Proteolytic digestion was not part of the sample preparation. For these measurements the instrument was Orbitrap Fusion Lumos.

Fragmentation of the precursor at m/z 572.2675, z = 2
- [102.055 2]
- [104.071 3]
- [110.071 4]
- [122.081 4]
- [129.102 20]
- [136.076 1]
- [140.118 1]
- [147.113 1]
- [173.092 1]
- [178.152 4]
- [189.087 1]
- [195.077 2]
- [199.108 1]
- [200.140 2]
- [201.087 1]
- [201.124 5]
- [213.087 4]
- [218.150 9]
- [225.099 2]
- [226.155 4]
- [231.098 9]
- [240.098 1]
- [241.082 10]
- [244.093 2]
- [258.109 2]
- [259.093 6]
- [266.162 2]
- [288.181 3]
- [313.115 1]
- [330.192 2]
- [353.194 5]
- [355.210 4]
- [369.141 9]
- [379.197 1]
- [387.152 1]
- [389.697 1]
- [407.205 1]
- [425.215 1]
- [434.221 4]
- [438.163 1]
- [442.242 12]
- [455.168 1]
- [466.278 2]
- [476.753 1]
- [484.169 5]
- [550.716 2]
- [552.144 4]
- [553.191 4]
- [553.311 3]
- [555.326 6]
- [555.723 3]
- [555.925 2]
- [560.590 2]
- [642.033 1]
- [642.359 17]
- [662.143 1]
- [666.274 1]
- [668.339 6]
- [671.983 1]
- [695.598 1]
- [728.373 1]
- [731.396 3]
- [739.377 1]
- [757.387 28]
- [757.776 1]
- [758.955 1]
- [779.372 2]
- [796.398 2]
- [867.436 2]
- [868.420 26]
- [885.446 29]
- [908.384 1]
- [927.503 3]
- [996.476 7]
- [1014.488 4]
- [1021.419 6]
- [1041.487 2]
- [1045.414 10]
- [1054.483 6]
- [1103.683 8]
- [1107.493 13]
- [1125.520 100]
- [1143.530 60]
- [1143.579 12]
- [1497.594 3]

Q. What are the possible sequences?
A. EEQDSLSHKA, confident

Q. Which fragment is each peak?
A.
| m/z | ion |
|---|---|
| 102.055 | a1 |
| 110.071 | imm. H |
| 200.140 | y2-H2O |
| 201.124 | y2-NH3 |
| 218.150 | y2 |
| 231.098 | a2 |
| 241.082 | b2-H2O |
| 259.093 | b2 |
| 353.194 | SHK internal |
| 355.210 | y3 |
| 369.141 | b3-H2O |
| 379.197 | y7++ |
| 387.152 | b3 |
| 425.215 | y4-NH3 |
| 434.221 | y8-H2O++ |
| 442.242 | y4 |
| 466.278 | LSHK internal |
| 484.169 | b4-H2O |
| 555.326 | y5 |
| 642.359 | y6 |
| 739.377 | y7-H2O |
| 757.387 | y7 |
| 867.436 | y8-H2O |
| 868.420 | y8-NH3 |
| 885.446 | y8 |
| 908.384 | b8-H2O |
| 996.476 | y9-H2O |
| 1014.488 | y9 |
| 1054.483 | b9 |
| 1143.530 | precursor |

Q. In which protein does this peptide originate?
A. Cerebellar degeneration-related protein 2 (CDR2, Q01850), residues 369 to 378.

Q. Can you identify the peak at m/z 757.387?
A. The ion at m/z 757.387 is y7, corresponding to the last 7 residues (DSLSHKA), charge 1+.

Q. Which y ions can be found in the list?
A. y2, y3, y4, y5, y6, y7, y8 and y9.